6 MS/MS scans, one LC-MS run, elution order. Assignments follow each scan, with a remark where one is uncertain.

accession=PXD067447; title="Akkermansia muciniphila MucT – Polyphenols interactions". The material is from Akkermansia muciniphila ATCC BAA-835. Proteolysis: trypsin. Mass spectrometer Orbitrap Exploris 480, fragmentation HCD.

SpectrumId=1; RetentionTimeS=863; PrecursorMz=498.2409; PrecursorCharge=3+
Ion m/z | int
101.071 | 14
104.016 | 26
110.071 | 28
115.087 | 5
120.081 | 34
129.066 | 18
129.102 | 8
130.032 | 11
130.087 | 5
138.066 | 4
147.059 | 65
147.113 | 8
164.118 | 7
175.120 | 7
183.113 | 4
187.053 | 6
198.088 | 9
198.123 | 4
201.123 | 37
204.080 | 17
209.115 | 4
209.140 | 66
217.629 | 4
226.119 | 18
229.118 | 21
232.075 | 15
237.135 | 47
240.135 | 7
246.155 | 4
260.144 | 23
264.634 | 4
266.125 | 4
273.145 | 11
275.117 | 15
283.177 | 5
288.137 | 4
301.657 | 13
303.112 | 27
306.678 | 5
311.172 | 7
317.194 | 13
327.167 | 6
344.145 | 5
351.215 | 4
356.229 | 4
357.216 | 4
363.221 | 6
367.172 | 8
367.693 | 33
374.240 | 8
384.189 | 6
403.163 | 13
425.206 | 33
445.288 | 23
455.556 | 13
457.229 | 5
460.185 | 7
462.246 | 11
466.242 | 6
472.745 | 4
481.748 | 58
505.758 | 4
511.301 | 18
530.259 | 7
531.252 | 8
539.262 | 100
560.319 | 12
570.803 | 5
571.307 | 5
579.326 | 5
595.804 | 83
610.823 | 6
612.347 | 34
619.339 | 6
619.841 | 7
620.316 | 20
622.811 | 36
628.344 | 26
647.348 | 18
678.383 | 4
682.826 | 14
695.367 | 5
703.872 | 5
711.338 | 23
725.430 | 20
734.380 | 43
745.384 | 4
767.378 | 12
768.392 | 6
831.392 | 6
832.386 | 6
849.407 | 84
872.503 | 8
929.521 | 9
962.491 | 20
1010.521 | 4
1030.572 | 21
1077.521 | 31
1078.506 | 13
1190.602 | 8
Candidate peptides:
  AGC[Propionamide]LDIDSSDKAAR (good)
Bonds covered: 13 of 13 | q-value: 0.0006 | Taxon: Akkermansia muciniphila
Matched peaks: 101.071 a2, 129.066 b2, 175.120 y1, 201.123 int LD-CO, 204.080 int GC[Propionamide]-CO, 229.118 int LD, 232.075 int GC[Propionamide], 246.155 y2, 260.144 int C[Propionamide]L-CO, 275.117 a3, 288.137 int C[Propionamide]L, 303.112 b3, 317.194 y3, 344.145 int DID, 367.693 y7²⁺, 403.163 int C[Propionamide]LD, 425.206 y8²⁺, 445.288 y4, 455.556 y12³⁺, 457.229 int LDID, 460.185 int GC[Propionamide]LD, 472.745 y9-H2O²⁺, 481.748 y9²⁺, 530.259 y10-H2O²⁺, 539.262 y10²⁺, 560.319 y5, 595.804 y11²⁺, 647.348 y6, 682.826 y12²⁺, 711.338 y13²⁺, 734.380 y7, 831.392 y8-H2O, 832.386 y8-NH3, 849.407 y8, 962.491 y9, 1077.521 y10, 1190.602 y11

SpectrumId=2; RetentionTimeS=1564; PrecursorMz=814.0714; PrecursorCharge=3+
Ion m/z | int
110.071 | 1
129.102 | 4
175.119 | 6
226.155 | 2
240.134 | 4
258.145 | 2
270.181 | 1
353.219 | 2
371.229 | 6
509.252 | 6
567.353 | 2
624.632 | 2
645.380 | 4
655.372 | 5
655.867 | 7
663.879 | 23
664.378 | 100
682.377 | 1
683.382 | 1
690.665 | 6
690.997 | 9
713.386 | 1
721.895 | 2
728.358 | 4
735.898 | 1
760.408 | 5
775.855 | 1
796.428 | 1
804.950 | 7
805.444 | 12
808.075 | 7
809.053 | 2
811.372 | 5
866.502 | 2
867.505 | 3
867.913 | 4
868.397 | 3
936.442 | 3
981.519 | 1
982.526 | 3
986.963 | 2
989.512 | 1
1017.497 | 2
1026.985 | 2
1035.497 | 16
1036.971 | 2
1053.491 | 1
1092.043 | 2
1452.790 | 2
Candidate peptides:
  EKLPTHIAC[Propionamide]IMDGNGRWANSR (speculative)
Matched peaks: 110.071 H immonium, 175.119 y1, 240.134 b2-H2O, 258.145 b2, 353.219 b3-H2O, 371.229 b3, 509.252 y9²⁺, 690.665 y18³⁺, 690.997 y18³⁺ isotope, 728.358 y19³⁺, 775.855 y13²⁺, 808.075 prec-H2O³⁺, 811.372 y14²⁺, 867.913 y15²⁺, 936.442 y16²⁺, 986.963 y17²⁺, 1017.497 y9, 1026.985 y18-NH3²⁺, 1035.497 y18²⁺, 1092.043 y19²⁺

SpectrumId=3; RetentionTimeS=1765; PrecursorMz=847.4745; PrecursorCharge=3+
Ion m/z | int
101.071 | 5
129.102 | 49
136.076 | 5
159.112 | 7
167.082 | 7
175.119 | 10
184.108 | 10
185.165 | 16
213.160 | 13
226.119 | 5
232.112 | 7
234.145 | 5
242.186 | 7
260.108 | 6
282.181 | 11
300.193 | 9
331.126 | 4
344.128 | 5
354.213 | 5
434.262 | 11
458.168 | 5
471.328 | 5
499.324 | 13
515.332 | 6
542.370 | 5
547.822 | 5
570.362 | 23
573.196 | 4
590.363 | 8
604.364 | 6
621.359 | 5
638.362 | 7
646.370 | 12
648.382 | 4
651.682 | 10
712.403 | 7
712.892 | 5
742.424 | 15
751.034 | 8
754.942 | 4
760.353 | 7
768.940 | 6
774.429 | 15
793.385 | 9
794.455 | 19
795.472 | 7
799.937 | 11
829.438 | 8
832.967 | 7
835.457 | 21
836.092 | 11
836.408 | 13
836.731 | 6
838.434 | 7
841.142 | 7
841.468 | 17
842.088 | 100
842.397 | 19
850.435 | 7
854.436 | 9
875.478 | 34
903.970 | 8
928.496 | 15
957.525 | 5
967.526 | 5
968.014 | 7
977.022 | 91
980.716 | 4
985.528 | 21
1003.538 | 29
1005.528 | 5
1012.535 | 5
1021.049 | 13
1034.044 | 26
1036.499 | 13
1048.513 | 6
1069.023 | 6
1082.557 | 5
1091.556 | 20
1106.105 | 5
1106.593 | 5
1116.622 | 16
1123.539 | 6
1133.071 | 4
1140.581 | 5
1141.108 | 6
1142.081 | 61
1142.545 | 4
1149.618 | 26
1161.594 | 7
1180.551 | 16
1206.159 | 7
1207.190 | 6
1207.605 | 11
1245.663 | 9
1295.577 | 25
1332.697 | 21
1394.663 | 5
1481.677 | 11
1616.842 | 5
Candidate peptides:
  KLSGIAPQKGNISELQTQMNLIR with an M+1 precursor (firm)
Bonds covered: 17 of 22 | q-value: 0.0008 | Taxon: Akkermansia muciniphila
Matched peaks: 101.071 Q immonium, 175.119 y1, 242.186 b2, 282.181 int IAP, 354.213 int PQK, 471.328 a5, 499.324 b5, 515.332 y4, 542.370 a6, 547.822 b11²⁺, 570.362 b6, 604.364 b12²⁺, 638.362 int PQKGNI, 646.370 y5, 712.403 b14²⁺, 768.940 b15²⁺, 774.429 y6, 795.472 b8, 832.967 b16²⁺, 841.142 prec-H2O³⁺, 841.468 prec-NH3³⁺, 875.478 y7, 928.496 y16-NH3²⁺, 977.022 y17-NH3²⁺, 985.528 y17²⁺, 1003.538 y8, 1012.535 y18-NH3²⁺, 1021.049 y18²⁺, 1106.105 y20²⁺, 1116.622 y9, 1141.108 y21-NH3²⁺, 1149.618 y21²⁺, 1206.159 y22²⁺, 1245.663 y10, 1332.697 y11, 1616.842 y14

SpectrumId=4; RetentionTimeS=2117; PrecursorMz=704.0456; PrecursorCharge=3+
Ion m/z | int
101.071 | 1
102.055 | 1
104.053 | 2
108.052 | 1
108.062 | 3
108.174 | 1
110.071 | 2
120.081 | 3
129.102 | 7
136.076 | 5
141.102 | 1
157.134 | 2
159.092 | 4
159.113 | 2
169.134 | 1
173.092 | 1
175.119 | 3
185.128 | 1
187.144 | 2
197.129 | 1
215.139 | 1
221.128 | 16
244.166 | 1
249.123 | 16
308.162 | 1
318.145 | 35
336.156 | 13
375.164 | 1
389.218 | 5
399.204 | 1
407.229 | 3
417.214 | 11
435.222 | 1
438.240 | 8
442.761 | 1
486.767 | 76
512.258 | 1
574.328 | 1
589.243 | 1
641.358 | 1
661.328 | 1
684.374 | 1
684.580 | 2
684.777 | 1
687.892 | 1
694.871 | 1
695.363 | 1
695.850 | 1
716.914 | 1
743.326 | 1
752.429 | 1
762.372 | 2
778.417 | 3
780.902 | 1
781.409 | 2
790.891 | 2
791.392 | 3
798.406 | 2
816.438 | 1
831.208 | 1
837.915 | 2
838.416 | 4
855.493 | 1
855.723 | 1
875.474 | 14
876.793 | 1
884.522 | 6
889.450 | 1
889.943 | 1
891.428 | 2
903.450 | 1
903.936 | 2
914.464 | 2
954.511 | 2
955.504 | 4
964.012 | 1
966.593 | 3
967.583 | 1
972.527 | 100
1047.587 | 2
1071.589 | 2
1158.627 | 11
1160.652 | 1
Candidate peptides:
  EAGYWAGLTLYPTSKLNPK with an M+1 precursor (tentative)
Matched peaks: 102.055 a1, 129.102 y1-H2O, 136.076 Y immonium, 159.092 W immonium, 173.092 a2, 244.166 y2, 442.761 y8²⁺, 589.243 b5-H2O, 687.892 y12²⁺, 884.522 y8, 1047.587 y9, 1160.652 y10

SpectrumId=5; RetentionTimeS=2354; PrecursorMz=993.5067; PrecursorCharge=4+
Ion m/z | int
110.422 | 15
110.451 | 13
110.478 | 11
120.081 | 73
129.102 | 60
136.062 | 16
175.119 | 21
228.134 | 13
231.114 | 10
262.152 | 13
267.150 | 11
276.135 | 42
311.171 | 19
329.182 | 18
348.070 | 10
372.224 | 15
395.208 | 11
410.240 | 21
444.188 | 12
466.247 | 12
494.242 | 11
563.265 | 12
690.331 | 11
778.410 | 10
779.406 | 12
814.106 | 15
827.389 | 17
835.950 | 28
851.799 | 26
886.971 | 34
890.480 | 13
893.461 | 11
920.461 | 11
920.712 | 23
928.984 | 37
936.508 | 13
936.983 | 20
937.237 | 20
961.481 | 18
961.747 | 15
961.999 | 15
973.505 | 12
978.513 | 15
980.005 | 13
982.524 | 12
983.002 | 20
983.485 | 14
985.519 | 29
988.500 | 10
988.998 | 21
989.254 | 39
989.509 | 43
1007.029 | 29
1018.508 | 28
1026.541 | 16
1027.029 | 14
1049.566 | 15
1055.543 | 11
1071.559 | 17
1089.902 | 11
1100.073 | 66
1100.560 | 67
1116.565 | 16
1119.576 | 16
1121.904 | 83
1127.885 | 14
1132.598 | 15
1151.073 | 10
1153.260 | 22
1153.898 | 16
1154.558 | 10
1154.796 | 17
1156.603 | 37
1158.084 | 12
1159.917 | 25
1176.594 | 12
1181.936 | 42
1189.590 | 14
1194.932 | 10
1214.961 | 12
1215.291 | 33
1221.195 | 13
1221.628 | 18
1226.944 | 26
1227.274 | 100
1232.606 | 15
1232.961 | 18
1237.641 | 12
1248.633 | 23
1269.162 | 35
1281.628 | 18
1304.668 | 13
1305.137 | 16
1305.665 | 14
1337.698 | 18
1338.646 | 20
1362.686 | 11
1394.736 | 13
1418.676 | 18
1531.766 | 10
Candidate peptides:
  GAFFANPCFTQIHPTC[Propionamide]IPVKGDYQSKLTLMSESLR (speculative)
Matched peaks: 120.081 F immonium, 175.119 y1, 276.135 b3, 466.247 a5, 494.242 b5, 690.331 int PCFTQI, 778.410 y13²⁺, 961.481 y33⁴⁺, 988.998 prec-H2O⁴⁺, 989.254 prec-NH3⁴⁺, 989.509 prec-NH3⁴⁺ isotope, 1026.541 y18²⁺, 1049.566 y9, 1121.904 y29³⁺, 1151.073 b21²⁺, 1159.917 y30³⁺, 1232.606 y32³⁺, 1269.162 y22²⁺, 1281.628 y33³⁺, 1337.698 y23²⁺

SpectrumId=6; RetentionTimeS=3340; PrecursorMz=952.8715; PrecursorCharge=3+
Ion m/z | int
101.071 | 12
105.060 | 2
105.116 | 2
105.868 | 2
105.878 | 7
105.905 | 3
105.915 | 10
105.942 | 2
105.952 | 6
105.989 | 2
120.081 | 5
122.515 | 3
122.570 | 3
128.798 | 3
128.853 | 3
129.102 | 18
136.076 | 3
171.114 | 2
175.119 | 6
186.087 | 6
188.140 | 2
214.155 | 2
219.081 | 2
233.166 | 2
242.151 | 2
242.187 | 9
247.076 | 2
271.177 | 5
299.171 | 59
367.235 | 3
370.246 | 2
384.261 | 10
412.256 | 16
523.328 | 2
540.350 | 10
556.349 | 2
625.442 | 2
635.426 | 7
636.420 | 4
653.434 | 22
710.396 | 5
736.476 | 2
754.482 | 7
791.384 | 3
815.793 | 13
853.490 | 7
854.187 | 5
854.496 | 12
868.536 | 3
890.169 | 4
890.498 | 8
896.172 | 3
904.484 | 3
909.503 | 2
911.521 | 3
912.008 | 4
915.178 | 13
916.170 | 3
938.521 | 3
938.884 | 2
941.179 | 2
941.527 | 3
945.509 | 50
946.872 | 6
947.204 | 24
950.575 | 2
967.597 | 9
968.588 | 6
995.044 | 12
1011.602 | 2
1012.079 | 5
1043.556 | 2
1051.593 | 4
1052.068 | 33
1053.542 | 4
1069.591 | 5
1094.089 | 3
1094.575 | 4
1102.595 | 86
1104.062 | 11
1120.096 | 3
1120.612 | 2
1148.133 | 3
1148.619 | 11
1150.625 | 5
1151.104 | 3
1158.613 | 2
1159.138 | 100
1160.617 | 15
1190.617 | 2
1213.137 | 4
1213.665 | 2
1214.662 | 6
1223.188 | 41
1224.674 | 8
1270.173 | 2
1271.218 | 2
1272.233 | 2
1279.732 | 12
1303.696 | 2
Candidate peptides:
  IGQLKLTNVPMLEVLRFIC[Propionamide]SNAGLR (fair)
Matched peaks: 101.071 Q immonium, 120.081 F immonium, 171.114 b2, 175.119 y1, 186.087 int GQ, 214.155 int QL-CO, 242.151 int QL, 242.187 int LK, 271.177 a3, 299.171 b3, 370.246 int QLK, 384.261 a4, 412.256 b4, 523.328 b5-NH3, 540.350 b5, 625.442 a6, 635.426 b6-H2O, 636.420 b6-NH3, 653.434 b6, 710.396 y12²⁺, 736.476 b7-H2O, 754.482 b7, 791.384 y7, 868.536 b8, 896.172 y23³⁺, 915.178 y24³⁺, 945.509 y16²⁺, 946.872 prec-H2O³⁺, 947.204 prec-NH3³⁺, 950.575 b9-NH3, 967.597 b9, 995.044 y17²⁺, 1043.556 y18-NH3²⁺, 1052.068 y18²⁺, 1094.089 y19-NH3²⁺, 1102.595 y19²⁺, 1150.625 y20-NH3²⁺, 1159.138 y20²⁺, 1190.617 y10-NH3, 1214.662 y21-NH3²⁺, 1223.188 y21²⁺, 1271.218 y22-NH3²⁺, 1279.732 y22²⁺, 1303.696 y11-NH3